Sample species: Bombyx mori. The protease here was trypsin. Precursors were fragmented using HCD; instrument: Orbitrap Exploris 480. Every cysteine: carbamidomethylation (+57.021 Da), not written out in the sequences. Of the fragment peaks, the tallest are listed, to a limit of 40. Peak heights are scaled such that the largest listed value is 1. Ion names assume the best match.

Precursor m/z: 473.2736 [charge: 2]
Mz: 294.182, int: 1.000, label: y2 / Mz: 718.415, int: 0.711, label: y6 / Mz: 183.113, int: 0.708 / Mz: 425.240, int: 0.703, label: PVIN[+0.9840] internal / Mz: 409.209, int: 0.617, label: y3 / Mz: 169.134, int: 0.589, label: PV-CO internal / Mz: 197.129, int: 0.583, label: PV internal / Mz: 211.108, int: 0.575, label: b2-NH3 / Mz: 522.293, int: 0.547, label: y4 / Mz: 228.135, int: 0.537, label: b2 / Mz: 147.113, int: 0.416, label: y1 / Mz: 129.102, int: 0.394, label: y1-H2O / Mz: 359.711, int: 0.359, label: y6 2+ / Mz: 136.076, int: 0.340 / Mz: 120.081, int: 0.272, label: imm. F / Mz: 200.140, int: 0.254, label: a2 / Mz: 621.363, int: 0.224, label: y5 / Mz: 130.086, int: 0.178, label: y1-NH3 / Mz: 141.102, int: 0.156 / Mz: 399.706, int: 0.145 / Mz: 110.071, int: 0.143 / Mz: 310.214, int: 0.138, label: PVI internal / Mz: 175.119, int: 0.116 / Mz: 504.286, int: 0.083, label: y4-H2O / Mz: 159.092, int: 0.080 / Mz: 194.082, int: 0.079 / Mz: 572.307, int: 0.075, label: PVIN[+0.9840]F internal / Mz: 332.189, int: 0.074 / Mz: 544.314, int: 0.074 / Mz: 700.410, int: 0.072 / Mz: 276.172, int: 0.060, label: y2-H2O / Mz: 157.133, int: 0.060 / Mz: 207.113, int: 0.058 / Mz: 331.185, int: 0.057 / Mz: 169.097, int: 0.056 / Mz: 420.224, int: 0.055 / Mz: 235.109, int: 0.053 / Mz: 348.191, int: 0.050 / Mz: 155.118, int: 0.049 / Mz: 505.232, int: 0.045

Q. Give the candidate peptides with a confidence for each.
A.
  LNPVIN[+0.9840]FK (99%)

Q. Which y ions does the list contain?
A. y1, y2, y3, y4, y5 and y6.

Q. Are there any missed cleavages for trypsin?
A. No site was missed.